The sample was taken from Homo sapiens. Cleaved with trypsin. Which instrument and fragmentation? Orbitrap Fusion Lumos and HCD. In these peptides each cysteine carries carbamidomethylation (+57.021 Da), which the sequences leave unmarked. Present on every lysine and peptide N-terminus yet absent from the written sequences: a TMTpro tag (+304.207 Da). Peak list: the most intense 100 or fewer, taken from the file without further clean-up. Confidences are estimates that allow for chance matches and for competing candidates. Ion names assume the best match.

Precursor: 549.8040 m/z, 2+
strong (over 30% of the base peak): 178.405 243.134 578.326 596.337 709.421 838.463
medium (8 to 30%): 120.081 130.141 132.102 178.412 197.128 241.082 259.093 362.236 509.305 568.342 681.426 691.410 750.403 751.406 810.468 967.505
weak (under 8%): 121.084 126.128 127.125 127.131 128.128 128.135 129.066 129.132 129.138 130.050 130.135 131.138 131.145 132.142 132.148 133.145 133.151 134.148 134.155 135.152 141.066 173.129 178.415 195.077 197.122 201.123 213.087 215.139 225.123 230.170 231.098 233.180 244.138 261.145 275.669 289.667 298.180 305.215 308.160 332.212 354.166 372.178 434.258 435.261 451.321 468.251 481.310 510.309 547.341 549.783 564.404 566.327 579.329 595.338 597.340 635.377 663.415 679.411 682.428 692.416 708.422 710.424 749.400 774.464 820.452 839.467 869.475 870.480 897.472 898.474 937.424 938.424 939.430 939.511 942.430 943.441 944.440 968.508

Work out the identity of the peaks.
  261.145 y_2
  362.236 b_1
  509.305 b_2
  596.337 b_3
  709.421 b_4
  838.463 b_5
  967.505 b_6
  243.134 y_2-H2O
  372.178 y_3-H2O
  578.326 b_3-H2O
  691.410 b_4-H2O
  820.452 b_5-H2O
  481.310 a_2
  568.342 a_3
  681.426 a_4
  810.468 a_5
  939.511 a_6
  173.129 internal-SL-CO
  201.123 internal-SL
  231.098 internal-EE-CO
  241.082 internal-EE-H2O
  259.093 internal-EE
  120.081 imm(F)
  305.215 whole tag
  126.128 reporter
  127.125 reporter
  127.131 reporter
  128.128 reporter
  128.135 reporter
  129.132 reporter
  129.138 reporter
  130.135 reporter
  130.141 reporter
  131.138 reporter
  131.145 reporter
  132.142 reporter
  132.148 reporter
  133.145 reporter
  133.151 reporter
  134.148 reporter
  134.155 reporter
  135.152 reporter
  121.084 imm(F) isotope
  244.138 y_2-H2O isotope
  510.309 b_2 isotope
  579.329 b_3-H2O isotope
  597.340 b_3 isotope
  682.428 a_4 isotope
  692.416 b_4-H2O isotope
  710.424 b_4 isotope
  839.467 b_5 isotope
  968.508 b_6 isotope

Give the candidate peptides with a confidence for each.
GFSLEEL
Est. probability: 90%
Alternative assignments: GFSIEEL - 10%
I/L variants: identical fragment masses.

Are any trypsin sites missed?
The peptide contains none.

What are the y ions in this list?
y2.